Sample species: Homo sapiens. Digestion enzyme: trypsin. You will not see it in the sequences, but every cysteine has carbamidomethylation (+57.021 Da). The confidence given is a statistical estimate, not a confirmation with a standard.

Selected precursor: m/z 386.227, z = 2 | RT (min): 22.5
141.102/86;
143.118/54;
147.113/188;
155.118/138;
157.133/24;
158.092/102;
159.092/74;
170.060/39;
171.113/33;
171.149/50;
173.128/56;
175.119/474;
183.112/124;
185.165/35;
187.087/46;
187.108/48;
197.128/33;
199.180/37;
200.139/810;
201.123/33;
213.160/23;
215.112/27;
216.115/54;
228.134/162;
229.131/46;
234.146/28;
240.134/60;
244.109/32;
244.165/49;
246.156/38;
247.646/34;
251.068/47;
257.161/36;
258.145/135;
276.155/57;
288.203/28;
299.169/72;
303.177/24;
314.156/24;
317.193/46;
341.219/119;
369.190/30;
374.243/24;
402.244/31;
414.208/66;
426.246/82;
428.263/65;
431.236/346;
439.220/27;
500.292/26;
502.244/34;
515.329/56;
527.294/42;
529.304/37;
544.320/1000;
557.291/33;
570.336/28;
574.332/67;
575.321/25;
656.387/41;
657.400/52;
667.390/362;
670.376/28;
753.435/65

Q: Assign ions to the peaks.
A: y5+ = 544.320, a2+ = 200.139, y1+ = 175.119, y4+ = 431.236, b2+ = 228.134, b3+ = 341.219, y1-NH3+ = 158.092, int(INA) = 299.169, y4-NH3+ = 414.208, y6+ = 657.400, y3+ = 317.193, y2-NH3+ = 229.131, y5-NH3+ = 527.294, y2+ = 246.156

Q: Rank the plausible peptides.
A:
- NIINAAR	99%

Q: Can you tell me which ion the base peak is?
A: Peak at m/z 544.320, assigned y5+: the last 5 residues (INAAR), charge 1+.

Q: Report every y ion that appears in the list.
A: y1, y2, y3, y4, y5 and y6.

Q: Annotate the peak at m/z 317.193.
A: The identity of the m/z 317.193 peak is y3+: the last 3 residues (AAR), charge 1+.

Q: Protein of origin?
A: Isoform 2 of Synaptopodin (SYNPO, Q8N3V7-2), residues 760 to 766.